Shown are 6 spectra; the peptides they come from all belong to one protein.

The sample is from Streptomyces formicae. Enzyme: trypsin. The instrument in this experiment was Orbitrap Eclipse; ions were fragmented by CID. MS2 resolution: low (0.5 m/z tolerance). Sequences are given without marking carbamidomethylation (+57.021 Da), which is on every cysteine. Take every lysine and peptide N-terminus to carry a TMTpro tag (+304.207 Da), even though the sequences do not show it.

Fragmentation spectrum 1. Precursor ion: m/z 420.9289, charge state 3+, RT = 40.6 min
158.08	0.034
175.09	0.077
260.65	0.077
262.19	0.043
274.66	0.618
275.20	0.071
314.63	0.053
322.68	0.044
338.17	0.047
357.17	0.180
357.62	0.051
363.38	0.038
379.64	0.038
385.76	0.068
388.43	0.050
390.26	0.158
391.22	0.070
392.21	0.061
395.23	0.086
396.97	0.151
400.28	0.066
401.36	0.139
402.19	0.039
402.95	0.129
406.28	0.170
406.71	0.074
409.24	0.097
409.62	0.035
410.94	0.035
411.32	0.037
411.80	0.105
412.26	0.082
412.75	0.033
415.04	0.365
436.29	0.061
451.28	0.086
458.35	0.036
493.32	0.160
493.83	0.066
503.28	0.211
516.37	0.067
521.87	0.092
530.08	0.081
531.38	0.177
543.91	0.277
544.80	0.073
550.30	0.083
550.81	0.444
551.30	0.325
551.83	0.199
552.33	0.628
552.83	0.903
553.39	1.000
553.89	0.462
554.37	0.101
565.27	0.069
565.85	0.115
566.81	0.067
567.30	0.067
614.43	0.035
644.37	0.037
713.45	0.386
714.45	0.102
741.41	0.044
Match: SRPIINTR (confidence 98%)
Fragment matches:
mz,ion
274.66,b2++
713.45,y6
415.04,parent-H2O+++
543.91,b7++
503.28,y4
357.17,y6++
531.38,b2-NH3
493.32,b6++
390.26,y3
714.45,y6 13C
175.09,y1
436.29,b5++

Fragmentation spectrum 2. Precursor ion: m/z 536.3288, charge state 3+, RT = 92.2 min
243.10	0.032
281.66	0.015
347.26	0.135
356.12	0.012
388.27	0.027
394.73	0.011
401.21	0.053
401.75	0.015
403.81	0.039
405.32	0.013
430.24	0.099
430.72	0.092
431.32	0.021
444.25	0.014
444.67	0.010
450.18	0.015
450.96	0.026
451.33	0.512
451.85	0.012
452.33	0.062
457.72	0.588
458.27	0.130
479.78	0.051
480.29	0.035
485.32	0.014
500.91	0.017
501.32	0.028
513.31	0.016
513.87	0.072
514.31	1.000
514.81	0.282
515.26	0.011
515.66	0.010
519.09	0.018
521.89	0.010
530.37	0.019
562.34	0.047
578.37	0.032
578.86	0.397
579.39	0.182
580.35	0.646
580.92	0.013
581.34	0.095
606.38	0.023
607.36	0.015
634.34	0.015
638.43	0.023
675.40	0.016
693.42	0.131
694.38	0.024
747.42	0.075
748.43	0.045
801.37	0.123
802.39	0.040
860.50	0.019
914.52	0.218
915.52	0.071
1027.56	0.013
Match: GLYYLLEK (confidence 99%)
Fragment matches:
mz,ion
514.31,b6++
580.35,y2
457.72,b5++
451.33,y1
578.86,b7++
914.52,b5
347.26,y3++
693.42,y3
801.37,b4
915.52,b5 13C
401.21,b4++
562.34,y2-H2O
802.39,b4 13C
403.81,y4++
694.38,y3 13C
638.43,b3
1027.56,b6

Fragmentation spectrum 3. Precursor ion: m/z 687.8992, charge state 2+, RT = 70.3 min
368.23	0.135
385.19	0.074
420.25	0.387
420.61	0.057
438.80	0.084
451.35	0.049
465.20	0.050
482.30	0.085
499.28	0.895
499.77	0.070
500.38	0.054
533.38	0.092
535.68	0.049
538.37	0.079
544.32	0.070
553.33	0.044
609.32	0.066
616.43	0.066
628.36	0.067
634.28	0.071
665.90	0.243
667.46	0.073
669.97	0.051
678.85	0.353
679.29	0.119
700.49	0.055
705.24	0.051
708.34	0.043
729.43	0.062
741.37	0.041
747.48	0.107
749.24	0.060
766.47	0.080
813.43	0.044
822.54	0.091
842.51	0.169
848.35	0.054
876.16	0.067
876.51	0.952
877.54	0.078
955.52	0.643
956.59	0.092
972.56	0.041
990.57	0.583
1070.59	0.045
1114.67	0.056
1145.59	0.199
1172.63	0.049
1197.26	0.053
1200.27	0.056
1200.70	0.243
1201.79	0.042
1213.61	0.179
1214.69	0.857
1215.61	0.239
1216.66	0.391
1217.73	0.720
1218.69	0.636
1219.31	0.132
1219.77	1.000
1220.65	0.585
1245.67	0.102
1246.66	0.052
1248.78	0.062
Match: DLTLENPIR (confidence 99%)
Fragment matches:
mz,ion
876.51,b5
499.28,y4
955.52,y8
990.57,b6
420.25,b1
678.85,parent-H2O++
1200.70,b8
842.51,y7
368.23,y3-NH3
747.48,b4
956.59,y8 13C
533.38,b2
482.30,y4-NH3
877.54,b5 13C
385.19,y3
634.28,b3
628.36,y5
616.43,b3-H2O
729.43,b4-H2O
1070.59,b7-NH3
1201.79,b8 13C
972.56,b6-H2O
741.37,y6

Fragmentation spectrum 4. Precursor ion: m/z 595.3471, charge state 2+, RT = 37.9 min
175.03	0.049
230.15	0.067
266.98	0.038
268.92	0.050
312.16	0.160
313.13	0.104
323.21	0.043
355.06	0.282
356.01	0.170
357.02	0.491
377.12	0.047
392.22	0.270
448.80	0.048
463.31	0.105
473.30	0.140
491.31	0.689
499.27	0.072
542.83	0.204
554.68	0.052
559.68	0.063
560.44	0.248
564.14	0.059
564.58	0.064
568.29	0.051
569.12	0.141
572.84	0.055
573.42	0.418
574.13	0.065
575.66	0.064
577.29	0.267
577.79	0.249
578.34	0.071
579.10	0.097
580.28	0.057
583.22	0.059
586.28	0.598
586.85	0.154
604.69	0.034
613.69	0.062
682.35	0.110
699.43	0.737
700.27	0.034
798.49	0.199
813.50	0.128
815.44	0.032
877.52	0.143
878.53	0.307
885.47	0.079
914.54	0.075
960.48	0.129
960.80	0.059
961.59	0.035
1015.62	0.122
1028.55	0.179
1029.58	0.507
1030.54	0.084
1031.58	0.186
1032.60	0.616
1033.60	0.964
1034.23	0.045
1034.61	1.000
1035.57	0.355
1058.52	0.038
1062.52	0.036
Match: SVPPQTTR (confidence 98%)
Fragment matches:
mz,ion
699.43,y6
491.31,b2
586.28,parent-H2O++
392.22,b1
560.44,a3
798.49,y7
473.30,b2-H2O
813.50,b5
1015.62,b7
682.35,y6-NH3
463.31,a2
914.54,b6
175.03,y1
377.12,y3
700.27,y6 13C

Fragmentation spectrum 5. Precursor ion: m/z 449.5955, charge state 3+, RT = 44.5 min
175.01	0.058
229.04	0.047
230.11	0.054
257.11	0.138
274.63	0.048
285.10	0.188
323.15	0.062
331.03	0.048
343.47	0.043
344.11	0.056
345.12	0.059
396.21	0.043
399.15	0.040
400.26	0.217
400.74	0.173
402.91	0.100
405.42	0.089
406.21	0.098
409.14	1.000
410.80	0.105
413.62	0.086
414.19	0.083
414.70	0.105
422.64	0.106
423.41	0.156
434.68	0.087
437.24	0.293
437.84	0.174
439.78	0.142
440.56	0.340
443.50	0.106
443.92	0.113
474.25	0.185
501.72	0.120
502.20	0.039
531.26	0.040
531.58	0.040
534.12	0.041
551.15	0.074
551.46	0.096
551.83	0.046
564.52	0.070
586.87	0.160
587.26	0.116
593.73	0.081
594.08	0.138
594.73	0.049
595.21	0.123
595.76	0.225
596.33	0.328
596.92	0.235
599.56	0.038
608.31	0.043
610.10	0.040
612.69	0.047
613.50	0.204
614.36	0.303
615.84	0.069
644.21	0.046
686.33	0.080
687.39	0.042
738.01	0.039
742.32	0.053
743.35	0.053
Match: RLSPDEVAR (confidence 98%)
Fragment matches:
mz,ion
437.24,b5++
474.25,y4
586.87,b8++
501.72,b6++
551.46,b7++
686.33,y6
345.12,y3
175.01,y1
687.39,y6 13C

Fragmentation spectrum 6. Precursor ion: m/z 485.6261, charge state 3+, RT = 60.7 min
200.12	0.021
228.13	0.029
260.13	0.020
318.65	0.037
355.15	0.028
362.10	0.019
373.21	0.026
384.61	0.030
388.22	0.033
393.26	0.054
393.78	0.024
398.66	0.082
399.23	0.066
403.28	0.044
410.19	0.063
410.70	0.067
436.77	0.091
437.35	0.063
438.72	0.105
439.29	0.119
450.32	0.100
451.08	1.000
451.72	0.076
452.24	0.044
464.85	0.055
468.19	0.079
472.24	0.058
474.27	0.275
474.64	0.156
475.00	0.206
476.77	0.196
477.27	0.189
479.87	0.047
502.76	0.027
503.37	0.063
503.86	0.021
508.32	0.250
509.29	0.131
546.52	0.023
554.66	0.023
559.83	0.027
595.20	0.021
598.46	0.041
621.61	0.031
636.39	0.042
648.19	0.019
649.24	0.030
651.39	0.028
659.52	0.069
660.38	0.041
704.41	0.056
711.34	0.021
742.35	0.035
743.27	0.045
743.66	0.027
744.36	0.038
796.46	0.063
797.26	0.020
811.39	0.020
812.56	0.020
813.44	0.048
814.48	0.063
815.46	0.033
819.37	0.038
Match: QLLCGAGK (confidence 95%)
Fragment matches:
mz,ion
451.08,y1
474.27,b6++
508.32,y2
438.72,b5++
398.66,y5++
659.52,b3
796.46,y5
636.39,y4
819.37,b4
546.52,b2
797.26,y5 13C

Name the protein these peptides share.
Pup--protein ligase (pafA, A0ABY3WNA6).

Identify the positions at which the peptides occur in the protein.
RLSPDEVAR (23-31), QLLCGAGK (149-156), SRPIINTR (186-193), DLTLENPIR (242-250), GLYYLLEK (366-373), SVPPQTTR (391-398).

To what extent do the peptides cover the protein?
Together they cover 50 out of 453 residues (11%).